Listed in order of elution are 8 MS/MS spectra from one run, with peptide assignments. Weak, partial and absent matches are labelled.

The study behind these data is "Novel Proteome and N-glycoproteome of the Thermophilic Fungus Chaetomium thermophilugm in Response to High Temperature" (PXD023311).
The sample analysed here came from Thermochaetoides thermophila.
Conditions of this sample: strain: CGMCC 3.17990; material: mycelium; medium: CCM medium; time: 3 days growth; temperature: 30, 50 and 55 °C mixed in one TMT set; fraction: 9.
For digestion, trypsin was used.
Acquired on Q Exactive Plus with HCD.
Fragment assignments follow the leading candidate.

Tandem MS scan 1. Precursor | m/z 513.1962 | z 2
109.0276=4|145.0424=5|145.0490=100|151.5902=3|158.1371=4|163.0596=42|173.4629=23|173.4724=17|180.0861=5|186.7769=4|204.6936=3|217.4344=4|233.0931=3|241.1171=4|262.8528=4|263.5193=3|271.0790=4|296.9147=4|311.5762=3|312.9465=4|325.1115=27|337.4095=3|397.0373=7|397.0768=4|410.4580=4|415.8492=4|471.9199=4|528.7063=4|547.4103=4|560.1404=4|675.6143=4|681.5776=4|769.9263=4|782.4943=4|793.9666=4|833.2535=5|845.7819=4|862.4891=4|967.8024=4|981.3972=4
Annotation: -
Best match: unknown

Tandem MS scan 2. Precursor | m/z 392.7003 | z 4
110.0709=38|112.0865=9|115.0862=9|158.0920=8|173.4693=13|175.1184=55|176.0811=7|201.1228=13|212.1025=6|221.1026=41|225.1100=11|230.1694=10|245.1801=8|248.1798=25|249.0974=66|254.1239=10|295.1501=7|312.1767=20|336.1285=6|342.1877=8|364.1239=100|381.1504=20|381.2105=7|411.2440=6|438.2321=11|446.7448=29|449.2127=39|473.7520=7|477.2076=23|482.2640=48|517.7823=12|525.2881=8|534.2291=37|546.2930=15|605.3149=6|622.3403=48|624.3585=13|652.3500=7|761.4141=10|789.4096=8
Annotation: -
Best match: no peptide assigned

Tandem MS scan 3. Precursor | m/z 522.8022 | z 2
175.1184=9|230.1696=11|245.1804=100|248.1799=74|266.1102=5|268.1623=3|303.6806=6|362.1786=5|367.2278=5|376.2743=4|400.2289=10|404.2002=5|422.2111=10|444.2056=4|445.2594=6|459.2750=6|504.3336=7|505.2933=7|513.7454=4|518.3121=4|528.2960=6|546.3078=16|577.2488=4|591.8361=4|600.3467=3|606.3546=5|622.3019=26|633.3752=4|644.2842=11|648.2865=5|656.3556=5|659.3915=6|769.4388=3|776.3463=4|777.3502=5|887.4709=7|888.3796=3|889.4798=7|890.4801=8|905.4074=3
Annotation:
y1: 175.1184
y5: 600.3467
b2: 445.2594
b4: 656.3556
b5: 769.4388
tag ion: 230.1696
Best match: [TMT6plex]-SQPNLTR [50%]

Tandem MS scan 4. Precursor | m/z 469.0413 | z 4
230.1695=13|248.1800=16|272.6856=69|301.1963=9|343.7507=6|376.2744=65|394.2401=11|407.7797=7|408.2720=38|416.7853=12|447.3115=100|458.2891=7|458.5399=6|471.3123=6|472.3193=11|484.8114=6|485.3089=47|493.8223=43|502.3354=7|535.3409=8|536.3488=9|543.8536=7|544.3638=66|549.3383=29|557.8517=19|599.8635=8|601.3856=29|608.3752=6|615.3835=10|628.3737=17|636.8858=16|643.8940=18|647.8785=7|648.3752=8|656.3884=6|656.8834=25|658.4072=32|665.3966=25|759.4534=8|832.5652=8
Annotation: -
Best match: unassigned

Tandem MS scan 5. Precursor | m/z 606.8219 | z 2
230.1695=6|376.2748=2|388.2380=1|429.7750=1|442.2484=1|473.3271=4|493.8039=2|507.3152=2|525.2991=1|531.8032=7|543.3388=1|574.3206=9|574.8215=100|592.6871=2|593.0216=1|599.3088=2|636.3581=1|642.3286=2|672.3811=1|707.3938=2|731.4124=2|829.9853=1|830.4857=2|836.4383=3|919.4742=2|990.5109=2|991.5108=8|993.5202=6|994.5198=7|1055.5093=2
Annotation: -
Best match: not identified

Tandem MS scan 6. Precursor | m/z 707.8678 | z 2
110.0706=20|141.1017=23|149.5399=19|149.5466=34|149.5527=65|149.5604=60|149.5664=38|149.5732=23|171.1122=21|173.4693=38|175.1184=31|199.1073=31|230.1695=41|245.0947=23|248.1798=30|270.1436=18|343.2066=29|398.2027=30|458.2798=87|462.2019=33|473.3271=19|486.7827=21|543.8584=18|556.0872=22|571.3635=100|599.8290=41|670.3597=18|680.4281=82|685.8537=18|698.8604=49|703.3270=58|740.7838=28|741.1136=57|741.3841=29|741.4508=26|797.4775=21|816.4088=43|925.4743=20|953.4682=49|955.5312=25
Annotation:
y1: 175.1184
y3: 343.2066
y9^2+: 486.7827
y11^2+: 599.8290
y6-NH3: 670.3597
y9-NH3: 955.5312
precursor-H2O^2+: 698.8604
Best match: [Acetyl]-SSPETLATSRPAR [70%]

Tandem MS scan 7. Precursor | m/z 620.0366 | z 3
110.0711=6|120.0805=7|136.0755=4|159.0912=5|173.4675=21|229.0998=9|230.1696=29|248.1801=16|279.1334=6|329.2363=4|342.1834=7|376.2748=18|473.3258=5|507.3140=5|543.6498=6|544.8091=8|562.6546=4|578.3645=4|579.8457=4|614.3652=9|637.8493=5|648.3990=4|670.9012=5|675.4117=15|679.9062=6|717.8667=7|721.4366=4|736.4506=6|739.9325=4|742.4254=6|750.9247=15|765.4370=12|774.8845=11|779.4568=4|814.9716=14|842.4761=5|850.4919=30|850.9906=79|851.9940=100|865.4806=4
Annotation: -
Best match: no confident match

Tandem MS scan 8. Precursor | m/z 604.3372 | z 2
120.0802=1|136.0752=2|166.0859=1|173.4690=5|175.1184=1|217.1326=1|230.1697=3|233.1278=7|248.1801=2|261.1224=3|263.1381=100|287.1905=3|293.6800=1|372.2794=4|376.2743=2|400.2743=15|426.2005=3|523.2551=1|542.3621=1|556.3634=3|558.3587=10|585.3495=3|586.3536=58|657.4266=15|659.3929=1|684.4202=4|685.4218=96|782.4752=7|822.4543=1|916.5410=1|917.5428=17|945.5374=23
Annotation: -
Best match: not identified